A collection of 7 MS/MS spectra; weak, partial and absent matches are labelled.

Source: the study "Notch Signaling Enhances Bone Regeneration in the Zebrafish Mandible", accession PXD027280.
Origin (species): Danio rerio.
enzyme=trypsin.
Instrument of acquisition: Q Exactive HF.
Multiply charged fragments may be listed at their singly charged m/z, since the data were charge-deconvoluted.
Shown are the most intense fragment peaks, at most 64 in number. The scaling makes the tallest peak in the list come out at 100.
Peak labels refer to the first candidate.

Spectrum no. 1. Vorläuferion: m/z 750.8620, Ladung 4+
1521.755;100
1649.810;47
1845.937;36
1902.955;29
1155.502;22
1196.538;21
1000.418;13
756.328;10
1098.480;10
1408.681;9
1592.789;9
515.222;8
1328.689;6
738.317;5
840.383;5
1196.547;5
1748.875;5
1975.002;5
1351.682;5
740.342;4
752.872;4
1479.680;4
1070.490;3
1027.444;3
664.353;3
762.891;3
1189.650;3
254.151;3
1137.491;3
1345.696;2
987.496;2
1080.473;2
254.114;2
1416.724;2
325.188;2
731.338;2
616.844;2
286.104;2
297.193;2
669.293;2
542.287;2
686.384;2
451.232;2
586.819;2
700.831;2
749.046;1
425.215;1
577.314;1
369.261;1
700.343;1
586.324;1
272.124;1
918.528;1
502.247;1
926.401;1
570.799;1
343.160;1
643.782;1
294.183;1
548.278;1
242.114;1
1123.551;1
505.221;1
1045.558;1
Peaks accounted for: y11²⁺ 542.287; y12²⁺ +G 570.799; y14 +PN 1351.682; y14³⁺ 451.232; y16 +P[+15.9949]G 1521.755; y17 +A 1592.789; y18 +G 1649.810; y19 +V 1748.875; y20 +P 1845.937; y21 +G 1902.955; y22²⁺ +A 987.496; y25³⁺ +P[+15.9949]GT 749.046; b5 515.222; b7 +PG 669.293; b8 +S 756.328; b10 +P[+15.9949]G 926.401; b11 +T 1027.444; b12 +A 1098.480; b13 +G 1155.502; b17 1479.680; b17²⁺ 740.342; y12-NH3 1123.551; y16-NH3²⁺ 752.872; b8-H2O 738.317; b11-H2O²⁺ 505.221; b12-H2O 1080.473; b13-H2O 1137.491; b17-H2O²⁺ 731.338; a12 1070.490; internal PGS 242.114; internal P[+15.9949]GT-H2O 254.114; internal GPV 254.151; internal P[+15.9949]GT 272.124; internal AGPV 325.188; internal P[+15.9949]GTA 343.160
Suggested sequence: GDRGEPGSP[+15.9949]GTAGPVGAP[+15.9949]GPNGPSGAVGRP[+15.9949]GNR
Conf.: 0.35
Next best: none of these (prob. 0.65)

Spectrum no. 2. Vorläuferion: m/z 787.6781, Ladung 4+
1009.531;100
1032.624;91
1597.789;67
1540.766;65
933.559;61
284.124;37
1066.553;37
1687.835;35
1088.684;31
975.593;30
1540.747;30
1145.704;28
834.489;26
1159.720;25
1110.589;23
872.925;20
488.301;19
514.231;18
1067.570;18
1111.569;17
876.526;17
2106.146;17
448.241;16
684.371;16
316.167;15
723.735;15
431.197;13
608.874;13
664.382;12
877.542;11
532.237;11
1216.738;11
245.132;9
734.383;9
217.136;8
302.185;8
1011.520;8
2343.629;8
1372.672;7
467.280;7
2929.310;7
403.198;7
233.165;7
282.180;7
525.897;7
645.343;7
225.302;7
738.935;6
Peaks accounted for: y4 448.241; y6 +HV 684.371; y9 +PEV 1009.531; y10 +T 1110.589; y12 +DF 1372.672; y14 +PA 1540.766; y15 +F 1687.835; b7 834.489; b8 +V 933.559; b8²⁺ 467.280; b9 +V 1032.624; b10 +I 1145.704; b11 +A 1216.738; b11²⁺ 608.874; internal ML-CO 217.136; internal ML 245.132; internal PAD 284.124; internal IAM 316.167; internal FPAD 431.197; internal PADFT 532.237
Suggested sequence: ILSH[+57.0215]NVIVVIAMLFPADFTPEVHVSVDK
Conf.: 0.30
Next best: none of these (prob. 0.70)

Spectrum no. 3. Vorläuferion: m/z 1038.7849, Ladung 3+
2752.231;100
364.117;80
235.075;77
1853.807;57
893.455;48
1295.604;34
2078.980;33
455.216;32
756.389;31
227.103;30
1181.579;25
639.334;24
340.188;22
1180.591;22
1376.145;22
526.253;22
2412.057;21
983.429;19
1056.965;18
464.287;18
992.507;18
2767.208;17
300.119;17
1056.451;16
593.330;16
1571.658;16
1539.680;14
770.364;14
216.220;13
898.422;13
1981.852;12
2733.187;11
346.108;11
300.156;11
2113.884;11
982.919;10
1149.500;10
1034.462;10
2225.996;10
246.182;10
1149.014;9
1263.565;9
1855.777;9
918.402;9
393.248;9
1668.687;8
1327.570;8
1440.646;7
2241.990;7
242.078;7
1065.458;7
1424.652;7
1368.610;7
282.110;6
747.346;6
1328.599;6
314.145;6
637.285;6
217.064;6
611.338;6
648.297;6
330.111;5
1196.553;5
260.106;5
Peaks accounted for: y2 +VK 246.182; y3 +F 393.248; y4 +A 464.287; y5 +E 593.330; y6 +Y 756.389; y7 +H 893.455; y8 +V 992.507; y10 +GM 1180.591; y11 +N[+0.9840] 1295.604; y11²⁺ 648.297; y12 +E 1424.652; y13 +D 1539.680; y16 +GQE 1853.807; y17 +Q 1981.852; y18²⁺ +M 1056.965; y19 +L 2225.996; y20²⁺ +A 1149.014; y21 +D 2412.057; y23²⁺ +EI 1327.570; y25²⁺ +EP 1440.646; b2 +M[+15.9949]S 235.075; b3 +E 364.117; y16-H2O²⁺ 918.402; y17-NH3²⁺ 982.919; y24-H2O 2733.187; b2-H2O 217.064; b3-CH4SO 300.119; b3-H2O 346.108; internal EP 227.103; internal MQ 260.106; internal IDA 300.156; internal QGQ 314.145; internal PEI 340.188; internal PEID 455.216; internal PEIDA 526.253; internal PEIDAL 639.334
Suggested sequence: M[+15.9949]SEPEIDALMQGQEDEN[+0.9840]GMVHYEAFVK
Conf.: 0.95
Molecular formula: C132H200N32O49S3
Bond coverage: 20 of 26
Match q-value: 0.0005
Taxon: Danio rerio
Residues the ladder does not order: M1-S2, E5-I6, G12-E14, G18-M19, V26-K27

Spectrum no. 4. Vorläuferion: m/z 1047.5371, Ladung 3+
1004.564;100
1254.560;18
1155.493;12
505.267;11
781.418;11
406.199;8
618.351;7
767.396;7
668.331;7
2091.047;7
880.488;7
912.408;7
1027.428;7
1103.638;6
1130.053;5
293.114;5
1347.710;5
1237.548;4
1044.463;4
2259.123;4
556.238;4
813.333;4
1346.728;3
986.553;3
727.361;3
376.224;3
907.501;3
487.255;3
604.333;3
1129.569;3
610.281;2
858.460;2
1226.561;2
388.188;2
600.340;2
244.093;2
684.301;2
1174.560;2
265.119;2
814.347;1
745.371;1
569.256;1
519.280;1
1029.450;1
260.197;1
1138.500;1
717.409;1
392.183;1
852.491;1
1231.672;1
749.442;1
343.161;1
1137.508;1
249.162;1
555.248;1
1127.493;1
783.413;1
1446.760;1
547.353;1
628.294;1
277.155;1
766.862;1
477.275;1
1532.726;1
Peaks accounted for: y2 +LK 260.197; y5 +STV 547.353; y7 +TT 749.442; y9 +GT 907.501; y10 +P 1004.564; y11 +V 1103.638; y13 +DQ 1346.728; y22²⁺ 1129.569; b2 +EY 293.114; b3 +I 406.199; b4 +V 505.267; b5 +I 618.351; b6 +Y 781.418; b7 +V 880.488; y10-H2O 986.553; b3-H2O 388.188; b4-H2O 487.255; b5-H2O 600.340; a2 265.119; a4 477.275; a7 852.491; internal QD 244.093; internal YI-CO 249.162; internal YI 277.155; internal VDQ 343.161; internal YIV 376.224; internal PAGSQD 556.238
Suggested sequence: EYIVIYVPAGSQDQEVDQVPGTTTSTVLK selected as M+3
Conf.: 0.75
Next best: EYIVIYVPAGSQDQEVDQ[+0.9840]VPGTTTSTVLK selected as M+2 (prob. 0.20)
Taxon: Danio rerio

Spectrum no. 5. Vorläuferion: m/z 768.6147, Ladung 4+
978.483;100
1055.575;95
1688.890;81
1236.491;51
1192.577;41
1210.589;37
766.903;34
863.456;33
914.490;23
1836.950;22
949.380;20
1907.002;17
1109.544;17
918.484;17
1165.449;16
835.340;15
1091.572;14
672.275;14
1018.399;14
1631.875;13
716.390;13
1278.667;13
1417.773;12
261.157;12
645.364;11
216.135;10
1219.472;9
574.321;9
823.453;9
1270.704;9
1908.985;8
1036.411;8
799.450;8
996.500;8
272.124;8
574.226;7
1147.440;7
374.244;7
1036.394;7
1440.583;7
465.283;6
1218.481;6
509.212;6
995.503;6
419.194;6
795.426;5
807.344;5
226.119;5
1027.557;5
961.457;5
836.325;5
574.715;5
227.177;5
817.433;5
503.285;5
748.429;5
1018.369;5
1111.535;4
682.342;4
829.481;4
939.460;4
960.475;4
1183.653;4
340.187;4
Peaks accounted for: y2 +NK 261.157; y3 +I 374.244; y4 +E 503.285; y5 +A 574.321; y6 +A 645.364; y7 +A 716.390; y8 +I 829.481; y10 +PE 1055.575; y12 +SK 1270.704; y13 +F 1417.773; y14²⁺ +D 766.903; y15 +V 1631.875; y16 +G 1688.890; y17²⁺ +F 918.484; y18 +A 1907.002; b4 509.212; b5 +Y 672.275; b6 +Y 835.340; b7 +N 949.380; b8 +S 1036.411; b9 +E 1165.449; b10 +A 1236.491; b12 +FG 1440.583; b8-H2O 1018.399; b9-H2O 1147.440; b9-H2O²⁺ 574.226; b9-NH3²⁺ 574.715; b10-H2O 1218.481; b10-NH3 1219.472; a6 807.344; internal SK 216.135; internal GVD 272.124; internal PEI 340.187; internal FGVD 419.194
Suggested sequence: DAQH[+57.0215]YYNSEAFGVDFSKPEIAAAEINK
Conf.: 0.50
Next best: D[+57.0215]AQHYYNSEAFGVDFSKPEIAAAEINK (prob. 0.15); none of these (prob. 0.35)

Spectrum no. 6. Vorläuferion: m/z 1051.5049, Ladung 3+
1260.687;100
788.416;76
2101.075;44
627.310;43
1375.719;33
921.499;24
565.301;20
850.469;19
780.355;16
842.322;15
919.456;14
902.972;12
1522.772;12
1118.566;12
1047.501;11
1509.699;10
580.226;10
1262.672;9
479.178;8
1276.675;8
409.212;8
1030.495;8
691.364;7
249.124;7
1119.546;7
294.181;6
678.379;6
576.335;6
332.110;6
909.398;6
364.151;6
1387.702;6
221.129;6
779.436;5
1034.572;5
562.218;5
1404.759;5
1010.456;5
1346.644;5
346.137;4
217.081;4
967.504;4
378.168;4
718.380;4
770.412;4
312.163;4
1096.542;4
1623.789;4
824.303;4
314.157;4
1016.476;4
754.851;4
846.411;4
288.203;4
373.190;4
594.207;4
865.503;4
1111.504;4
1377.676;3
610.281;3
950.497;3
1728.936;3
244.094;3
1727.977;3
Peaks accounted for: y6 576.335; y7 +N[+0.9840] 691.364; y8 +P 788.416; b7 780.355; b8 +E 909.398; b9 +T 1010.456; b10 +T 1111.504; y8-H2O 770.412; y14-NH3²⁺ 754.851; b14-NH3 1509.699
Suggested sequence: AFSDPYVETTQSSLVYDLAQM[+15.9949]PN[+0.9840]GTTGIK selected as M+2
Conf.: 0.45
Next best: none of these (prob. 0.55)

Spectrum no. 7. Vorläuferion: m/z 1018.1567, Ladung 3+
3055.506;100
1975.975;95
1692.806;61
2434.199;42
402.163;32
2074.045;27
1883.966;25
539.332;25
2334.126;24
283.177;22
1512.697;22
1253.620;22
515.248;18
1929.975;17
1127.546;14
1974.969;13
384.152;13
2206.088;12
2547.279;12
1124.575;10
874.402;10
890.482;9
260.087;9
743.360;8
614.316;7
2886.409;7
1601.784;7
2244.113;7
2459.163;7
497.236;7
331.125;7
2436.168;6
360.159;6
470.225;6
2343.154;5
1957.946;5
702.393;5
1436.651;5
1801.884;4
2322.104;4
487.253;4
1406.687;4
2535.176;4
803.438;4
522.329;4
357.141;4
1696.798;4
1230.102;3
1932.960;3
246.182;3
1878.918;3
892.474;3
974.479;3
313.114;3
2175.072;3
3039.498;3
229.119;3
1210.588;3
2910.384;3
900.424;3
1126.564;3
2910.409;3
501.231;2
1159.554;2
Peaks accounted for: no ion series assigned
Suggested sequence: no peptide assigned